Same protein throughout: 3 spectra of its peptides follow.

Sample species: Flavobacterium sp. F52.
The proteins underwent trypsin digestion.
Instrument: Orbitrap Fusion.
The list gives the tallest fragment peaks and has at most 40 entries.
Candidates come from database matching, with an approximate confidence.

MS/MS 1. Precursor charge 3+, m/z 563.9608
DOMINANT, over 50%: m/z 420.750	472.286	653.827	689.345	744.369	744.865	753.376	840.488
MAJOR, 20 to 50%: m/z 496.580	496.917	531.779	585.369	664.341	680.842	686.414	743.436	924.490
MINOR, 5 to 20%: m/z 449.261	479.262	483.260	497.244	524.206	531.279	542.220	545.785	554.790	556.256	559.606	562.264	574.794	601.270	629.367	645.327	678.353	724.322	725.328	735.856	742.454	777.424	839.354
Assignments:
479.262,y4
664.341,y6 +GQ
777.424,y7 +L
924.490,y8 +F
531.279,y9²⁺ +H
574.794,y10²⁺ +S
653.827,y12²⁺ +GT
689.345,y13²⁺ +A
753.376,y14²⁺ +Q
744.369,y14-H2O²⁺
744.865,y14-NH3²⁺
Best match: ALQAGTSHFLGQNFAK
Conf.: confident

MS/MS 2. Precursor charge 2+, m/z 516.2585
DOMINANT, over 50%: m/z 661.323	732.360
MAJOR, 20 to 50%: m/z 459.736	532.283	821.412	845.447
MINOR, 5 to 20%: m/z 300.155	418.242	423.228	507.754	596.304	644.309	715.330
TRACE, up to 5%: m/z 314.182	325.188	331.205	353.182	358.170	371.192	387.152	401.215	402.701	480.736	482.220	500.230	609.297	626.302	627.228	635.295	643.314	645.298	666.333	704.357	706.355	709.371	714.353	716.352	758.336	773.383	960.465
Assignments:
331.205,y3 +GVR
418.242,y4 +S
532.283,y5 +N
661.323,y6 +E
732.360,y7 +A
845.447,y8 +L
423.228,y8²⁺
960.465,y9 +D
480.736,y9²⁺
300.155,b3 +ADL
371.192,b4 +A
500.230,b5 +E
758.336,b8 +NSG
314.182,y3-NH3
401.215,y4-NH3
643.314,y6-H2O
644.309,y6-NH3
714.353,y7-H2O
715.330,y7-NH3
358.170,y7-NH3²⁺
353.182,b4-H2O
482.220,b5-H2O
507.754,p-NH3²⁺
Best match: ADLAENSGVR
Conf.: confident

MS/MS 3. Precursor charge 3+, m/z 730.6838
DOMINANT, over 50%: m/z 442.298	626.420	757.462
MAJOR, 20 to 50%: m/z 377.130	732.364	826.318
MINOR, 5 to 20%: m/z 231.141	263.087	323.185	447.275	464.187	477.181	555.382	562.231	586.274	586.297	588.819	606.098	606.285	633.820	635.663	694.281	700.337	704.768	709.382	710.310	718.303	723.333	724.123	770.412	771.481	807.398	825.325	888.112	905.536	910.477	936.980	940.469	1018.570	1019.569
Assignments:
442.298,y4
555.382,y5 +I
626.420,y6 +A
757.462,y7 +M
1018.570,y9 +NF
263.087,b2 +MM
377.130,b3 +N
825.325,b7
732.364,y13-NH3²⁺
Best match: MMNVYADFAENFMAIPVVK
Conf.: confident

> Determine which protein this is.
Proline--tRNA ligase (proS, A0A444W486, Flavobacterium anhuiense).

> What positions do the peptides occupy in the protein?
ADLAENSGVR (23-32), MMNVYADFAENFMAIPVVK (191-209), ALQAGTSHFLGQNFAK (236-251).

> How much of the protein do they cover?
The peptides cover 45 of the 492 residues, i.e. 9%.